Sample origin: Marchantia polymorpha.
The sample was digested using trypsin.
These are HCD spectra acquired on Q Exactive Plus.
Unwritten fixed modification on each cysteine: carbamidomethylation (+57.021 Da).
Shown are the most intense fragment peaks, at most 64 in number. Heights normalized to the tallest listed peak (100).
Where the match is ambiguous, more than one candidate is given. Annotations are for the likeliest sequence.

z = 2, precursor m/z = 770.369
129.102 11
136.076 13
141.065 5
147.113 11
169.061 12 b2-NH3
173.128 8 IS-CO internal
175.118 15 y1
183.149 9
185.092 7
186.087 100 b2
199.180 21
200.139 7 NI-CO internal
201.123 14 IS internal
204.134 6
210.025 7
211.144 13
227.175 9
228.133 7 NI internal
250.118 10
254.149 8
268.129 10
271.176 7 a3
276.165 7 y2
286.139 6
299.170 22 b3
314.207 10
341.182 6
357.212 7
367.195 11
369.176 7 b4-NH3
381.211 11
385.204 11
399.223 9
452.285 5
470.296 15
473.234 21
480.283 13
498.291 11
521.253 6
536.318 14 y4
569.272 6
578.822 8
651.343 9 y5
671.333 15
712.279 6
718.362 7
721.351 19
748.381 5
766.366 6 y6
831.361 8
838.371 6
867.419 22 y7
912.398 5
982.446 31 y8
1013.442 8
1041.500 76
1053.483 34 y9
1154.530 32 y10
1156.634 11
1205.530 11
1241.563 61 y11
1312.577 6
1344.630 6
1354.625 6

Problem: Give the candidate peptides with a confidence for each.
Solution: ANISTADTDDFITR [0.99]
Probable second peptide in the scan: LPSTVPLCPTPGDGK, charge 2, m/z 769.90; its peaks: y1 147.113, y2 204.134, b2 211.144, b4 399.223, y5 473.234, b5 498.291, y7 671.333, y8 831.361, y10 1041.500